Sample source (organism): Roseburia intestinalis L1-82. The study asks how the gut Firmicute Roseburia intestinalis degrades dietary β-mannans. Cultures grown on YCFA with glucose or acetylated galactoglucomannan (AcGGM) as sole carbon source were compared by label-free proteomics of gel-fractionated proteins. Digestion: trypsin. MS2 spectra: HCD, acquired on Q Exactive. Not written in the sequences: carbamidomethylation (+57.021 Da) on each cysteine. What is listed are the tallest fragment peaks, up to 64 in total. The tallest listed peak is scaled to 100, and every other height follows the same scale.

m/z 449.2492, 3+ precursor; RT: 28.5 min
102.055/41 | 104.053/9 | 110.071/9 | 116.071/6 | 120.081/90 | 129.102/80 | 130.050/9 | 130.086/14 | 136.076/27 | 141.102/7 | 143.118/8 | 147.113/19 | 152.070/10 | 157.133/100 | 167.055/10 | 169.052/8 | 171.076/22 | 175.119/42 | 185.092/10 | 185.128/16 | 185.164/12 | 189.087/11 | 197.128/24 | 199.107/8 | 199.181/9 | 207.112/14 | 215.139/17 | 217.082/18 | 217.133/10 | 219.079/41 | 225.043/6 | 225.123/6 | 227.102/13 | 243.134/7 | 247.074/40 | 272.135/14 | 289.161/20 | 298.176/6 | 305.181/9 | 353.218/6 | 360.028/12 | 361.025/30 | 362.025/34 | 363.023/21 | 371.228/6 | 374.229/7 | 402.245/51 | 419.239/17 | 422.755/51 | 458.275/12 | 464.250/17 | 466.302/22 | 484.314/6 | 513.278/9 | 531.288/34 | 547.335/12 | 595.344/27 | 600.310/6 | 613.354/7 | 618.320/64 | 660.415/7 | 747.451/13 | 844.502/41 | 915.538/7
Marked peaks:
mz,ion
175.119,y(1)
419.239,y(3)
547.335,y(4)
660.415,y(5)
747.451,y(6)
374.229,y(6)^2
844.502,y(7)
422.755,y(7)^2
915.538,y(8)
458.275,y(8)^2
185.128,b(2)
464.250,b(9)^2
157.133,a(2)
298.176,internal PSI
104.053,M immonium
120.081,F immonium
Suggested sequence: AIDMAPSIKPFR
Match probability: 99%
Other possibilities: none found
PTMs: none | Chemical formula: C61H100N16O16S | Explained intensity: 33% | Backbone bonds with an ion: 8 of 11 | Protein match: 3-dehydroquinate synthase (egsA, C7G604) | Organism: Roseburia intestinalis | Order not fixed by the main ion series: A1-I2, D3-M4, P10-F11